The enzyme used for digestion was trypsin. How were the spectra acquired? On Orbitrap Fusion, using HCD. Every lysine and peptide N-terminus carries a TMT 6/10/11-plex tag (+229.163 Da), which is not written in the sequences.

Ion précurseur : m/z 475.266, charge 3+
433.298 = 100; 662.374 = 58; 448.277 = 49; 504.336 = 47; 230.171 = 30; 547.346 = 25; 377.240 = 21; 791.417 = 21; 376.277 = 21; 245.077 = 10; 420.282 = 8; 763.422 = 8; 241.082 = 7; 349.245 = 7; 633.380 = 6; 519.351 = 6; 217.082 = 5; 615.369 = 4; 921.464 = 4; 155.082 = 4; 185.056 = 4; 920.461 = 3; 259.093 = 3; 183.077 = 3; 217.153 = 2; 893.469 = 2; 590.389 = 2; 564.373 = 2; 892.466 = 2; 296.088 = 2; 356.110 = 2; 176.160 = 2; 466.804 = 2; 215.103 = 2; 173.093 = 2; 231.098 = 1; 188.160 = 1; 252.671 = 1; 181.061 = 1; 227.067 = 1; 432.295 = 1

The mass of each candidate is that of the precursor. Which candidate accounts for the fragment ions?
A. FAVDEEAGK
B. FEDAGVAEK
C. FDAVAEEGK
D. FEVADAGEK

Option A. How many b and y ions match? 12 for A, 2 for B, 5 for C and 4 for D.

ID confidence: confident, 99%
Assignments: 215.10 = int(VD); 217.08 = int(DE-CO); 217.15 = y2++; 227.07 = int(DE-H2O); 230.17 = intact tag; 231.10 = int(EE-CO); 241.08 = int(EE-H2O); 245.08 = int(DE); 252.67 = y3++; 259.09 = int(EE); 349.25 = a1; 376.28 = y1; 377.24 = b1; 420.28 = a2; 433.30 = y2; 448.28 = b2; 504.34 = y3; 519.35 = a3; 547.35 = b3; 615.37 = y4-H2O; 633.38 = y4; 662.37 = b4; 763.42 = a5; 791.42 = b5; 892.47 = a6; 893.47 = a6 isotope; 920.46 = b6